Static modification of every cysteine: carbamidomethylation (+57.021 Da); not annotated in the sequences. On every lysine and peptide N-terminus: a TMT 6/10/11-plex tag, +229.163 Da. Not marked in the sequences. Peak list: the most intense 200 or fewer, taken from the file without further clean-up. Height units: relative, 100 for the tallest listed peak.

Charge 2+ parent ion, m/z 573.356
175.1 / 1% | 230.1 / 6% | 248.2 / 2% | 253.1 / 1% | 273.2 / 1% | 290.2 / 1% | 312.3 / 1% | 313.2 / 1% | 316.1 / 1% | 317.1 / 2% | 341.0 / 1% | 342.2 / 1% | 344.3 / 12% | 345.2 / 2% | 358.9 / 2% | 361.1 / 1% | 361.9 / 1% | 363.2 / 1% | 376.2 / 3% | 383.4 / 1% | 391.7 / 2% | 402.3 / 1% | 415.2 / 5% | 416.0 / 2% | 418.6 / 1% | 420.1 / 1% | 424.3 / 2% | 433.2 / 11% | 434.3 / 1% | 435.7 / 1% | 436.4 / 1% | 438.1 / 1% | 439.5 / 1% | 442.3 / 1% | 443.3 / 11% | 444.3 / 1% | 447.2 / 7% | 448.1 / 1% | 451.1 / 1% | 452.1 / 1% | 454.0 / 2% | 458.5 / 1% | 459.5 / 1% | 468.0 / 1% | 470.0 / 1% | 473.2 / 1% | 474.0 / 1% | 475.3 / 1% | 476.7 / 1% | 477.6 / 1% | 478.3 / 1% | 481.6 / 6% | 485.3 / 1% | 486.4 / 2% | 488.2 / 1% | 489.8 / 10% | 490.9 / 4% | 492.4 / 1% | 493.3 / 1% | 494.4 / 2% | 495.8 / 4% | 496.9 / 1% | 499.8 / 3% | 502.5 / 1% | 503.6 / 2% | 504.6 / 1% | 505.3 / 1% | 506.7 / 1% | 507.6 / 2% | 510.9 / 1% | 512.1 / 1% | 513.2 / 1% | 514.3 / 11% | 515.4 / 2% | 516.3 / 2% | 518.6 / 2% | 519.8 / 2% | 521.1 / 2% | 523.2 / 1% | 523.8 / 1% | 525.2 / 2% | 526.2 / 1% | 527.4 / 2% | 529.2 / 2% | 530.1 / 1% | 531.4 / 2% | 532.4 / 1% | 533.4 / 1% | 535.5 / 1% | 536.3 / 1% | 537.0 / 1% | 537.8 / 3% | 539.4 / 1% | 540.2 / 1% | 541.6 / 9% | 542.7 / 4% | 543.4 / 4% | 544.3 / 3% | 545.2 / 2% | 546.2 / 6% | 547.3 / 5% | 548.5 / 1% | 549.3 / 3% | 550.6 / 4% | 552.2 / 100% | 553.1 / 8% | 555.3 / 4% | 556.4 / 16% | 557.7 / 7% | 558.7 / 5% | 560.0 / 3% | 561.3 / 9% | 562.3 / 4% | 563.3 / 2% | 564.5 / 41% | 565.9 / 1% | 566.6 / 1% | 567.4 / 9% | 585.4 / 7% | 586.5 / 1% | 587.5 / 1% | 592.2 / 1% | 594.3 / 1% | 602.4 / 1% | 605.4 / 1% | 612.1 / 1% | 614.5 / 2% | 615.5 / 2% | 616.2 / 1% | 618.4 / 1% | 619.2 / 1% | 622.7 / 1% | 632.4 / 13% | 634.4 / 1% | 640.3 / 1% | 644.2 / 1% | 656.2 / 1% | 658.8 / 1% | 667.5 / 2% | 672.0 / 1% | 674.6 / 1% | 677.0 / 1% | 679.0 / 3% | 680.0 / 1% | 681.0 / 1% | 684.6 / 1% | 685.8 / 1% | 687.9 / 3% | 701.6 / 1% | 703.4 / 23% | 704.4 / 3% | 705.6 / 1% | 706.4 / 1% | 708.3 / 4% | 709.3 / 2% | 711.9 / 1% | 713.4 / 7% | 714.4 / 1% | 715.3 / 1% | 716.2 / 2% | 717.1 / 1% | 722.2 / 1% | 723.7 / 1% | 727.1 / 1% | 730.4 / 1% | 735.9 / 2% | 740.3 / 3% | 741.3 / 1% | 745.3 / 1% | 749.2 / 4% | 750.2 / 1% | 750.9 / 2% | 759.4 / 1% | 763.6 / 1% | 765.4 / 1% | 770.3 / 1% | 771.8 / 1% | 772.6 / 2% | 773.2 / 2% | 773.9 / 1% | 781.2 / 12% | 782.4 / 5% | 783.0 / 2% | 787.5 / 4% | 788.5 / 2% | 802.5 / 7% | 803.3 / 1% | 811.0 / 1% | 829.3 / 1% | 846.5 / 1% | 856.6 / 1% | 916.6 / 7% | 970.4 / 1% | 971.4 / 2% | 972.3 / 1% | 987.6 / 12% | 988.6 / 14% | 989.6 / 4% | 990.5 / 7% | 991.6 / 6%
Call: NVAAQGK (prob. 99%)
Modifications: only the fixed ones
Formula: C44[13C]8H90N12[15N]2O14
Monoisotopic mass: 1144.6970 Da
Explained intensity: 27%
Bond coverage: 6 of 6
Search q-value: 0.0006
Peptide ends: one end was not made by the enzyme
Order taken from the database: none
What each peak is:
564.5	precursor-18^2
703.4	y5
632.4	y4
344.3	b1
443.3	b2
514.3	b3
433.2	y2
567.4	b4-18
561.3	y3
802.5	y6
713.4	b5
585.4	b4
562.3	y3+i
376.2	y1
704.4	y5+i
515.4	b3+i
803.3	y6+i
444.3	b2+i
714.4	b5+i
586.5	b4+i
434.3	y2+i

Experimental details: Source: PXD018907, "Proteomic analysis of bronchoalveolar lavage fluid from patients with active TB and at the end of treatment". The sample analysed here came from Homo sapiens. For digestion, trypsin was used. Instrument: Orbitrap Fusion Lumos (fragmentation by CID). Fragment tolerance: 0.5 m/z.